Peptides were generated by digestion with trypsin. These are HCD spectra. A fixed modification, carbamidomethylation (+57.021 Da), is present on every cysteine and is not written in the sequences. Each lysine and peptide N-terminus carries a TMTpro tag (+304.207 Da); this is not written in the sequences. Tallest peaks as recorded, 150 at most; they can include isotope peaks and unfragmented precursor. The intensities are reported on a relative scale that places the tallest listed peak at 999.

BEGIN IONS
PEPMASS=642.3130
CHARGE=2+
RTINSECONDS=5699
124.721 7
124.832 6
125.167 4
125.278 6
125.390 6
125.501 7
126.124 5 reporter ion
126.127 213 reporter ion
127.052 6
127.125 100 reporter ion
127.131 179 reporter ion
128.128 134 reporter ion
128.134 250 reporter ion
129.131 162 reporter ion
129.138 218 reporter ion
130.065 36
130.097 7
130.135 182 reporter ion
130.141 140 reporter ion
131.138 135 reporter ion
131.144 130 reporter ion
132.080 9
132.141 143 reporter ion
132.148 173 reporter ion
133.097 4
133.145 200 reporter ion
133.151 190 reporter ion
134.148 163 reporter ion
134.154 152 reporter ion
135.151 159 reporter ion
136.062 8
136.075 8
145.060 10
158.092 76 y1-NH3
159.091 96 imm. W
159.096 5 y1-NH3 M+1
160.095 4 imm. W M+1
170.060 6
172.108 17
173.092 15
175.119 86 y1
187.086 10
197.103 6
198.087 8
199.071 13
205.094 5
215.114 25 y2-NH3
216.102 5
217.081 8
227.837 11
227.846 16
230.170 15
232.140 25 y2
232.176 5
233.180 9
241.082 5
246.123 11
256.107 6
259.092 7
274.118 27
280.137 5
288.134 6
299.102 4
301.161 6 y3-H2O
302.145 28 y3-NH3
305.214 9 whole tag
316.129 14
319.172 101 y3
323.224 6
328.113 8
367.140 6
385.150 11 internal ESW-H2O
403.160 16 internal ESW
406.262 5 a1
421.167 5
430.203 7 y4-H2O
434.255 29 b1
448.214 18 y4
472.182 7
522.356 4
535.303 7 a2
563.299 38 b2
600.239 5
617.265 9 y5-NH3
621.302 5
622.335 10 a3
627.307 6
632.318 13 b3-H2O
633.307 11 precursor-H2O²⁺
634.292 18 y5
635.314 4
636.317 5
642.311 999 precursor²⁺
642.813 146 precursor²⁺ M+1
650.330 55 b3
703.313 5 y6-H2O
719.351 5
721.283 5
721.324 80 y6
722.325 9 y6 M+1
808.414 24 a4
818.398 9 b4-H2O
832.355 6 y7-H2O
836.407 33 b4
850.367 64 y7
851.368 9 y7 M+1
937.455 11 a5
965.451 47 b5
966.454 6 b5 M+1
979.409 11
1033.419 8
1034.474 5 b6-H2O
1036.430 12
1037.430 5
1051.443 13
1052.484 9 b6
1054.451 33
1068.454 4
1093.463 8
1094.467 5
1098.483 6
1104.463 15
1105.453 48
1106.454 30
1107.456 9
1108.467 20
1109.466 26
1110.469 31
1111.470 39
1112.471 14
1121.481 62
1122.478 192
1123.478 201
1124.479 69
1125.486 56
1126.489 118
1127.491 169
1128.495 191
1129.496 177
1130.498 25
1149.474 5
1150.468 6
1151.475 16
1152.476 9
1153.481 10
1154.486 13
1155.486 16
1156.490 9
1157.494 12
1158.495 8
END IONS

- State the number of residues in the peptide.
  Peptide length = 8 residues.

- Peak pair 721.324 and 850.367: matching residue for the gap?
  The gap comes to 129.043. The residue that fits is glutamate (E), residue mass 129.043.

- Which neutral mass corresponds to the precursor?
  (m/z − 1.00728) × 2 = 1282.611 Da.

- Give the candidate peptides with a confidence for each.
  EESWESGR
Certainty: 99%

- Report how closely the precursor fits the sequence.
  The mass error is 0.0 ppm, as the calculated m/z is 642.3130.